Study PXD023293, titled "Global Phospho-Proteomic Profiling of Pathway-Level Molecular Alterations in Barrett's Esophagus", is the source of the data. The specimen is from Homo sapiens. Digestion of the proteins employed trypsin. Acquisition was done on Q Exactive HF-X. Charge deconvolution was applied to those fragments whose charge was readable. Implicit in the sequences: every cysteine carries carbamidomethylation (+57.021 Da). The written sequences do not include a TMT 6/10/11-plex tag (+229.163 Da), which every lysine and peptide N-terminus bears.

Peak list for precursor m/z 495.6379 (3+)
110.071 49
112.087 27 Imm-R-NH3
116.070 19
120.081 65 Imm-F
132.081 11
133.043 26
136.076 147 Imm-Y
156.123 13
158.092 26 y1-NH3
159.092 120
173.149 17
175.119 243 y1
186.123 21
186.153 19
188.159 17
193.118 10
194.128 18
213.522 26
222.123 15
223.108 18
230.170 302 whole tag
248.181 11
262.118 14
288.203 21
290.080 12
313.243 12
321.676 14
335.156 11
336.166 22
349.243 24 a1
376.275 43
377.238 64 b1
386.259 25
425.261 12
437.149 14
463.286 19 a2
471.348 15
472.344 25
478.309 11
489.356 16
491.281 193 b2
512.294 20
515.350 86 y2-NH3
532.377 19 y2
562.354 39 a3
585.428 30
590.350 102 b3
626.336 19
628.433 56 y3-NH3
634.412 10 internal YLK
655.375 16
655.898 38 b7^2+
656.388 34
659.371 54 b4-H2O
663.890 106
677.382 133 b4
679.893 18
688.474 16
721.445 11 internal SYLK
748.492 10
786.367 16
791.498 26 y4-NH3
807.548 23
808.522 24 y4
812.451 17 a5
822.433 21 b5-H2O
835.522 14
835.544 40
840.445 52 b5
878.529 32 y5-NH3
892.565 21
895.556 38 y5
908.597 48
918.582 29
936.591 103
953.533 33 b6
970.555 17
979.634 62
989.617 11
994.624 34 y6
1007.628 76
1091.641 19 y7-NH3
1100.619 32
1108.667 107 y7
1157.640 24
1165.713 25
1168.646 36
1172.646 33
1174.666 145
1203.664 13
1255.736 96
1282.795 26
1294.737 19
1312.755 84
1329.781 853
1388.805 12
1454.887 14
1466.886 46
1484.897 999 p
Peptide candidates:
1) FNVSYLKR [confident, 99%]
Modified residues: only the fixed ones | Theoretical neutral mass: 1483.8917 Da | Share of listed intensity explained: 52% | Bond coverage: 7 of 7 | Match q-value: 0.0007 | Protein's organism: Homo sapiens | Order not shown by the fragments: none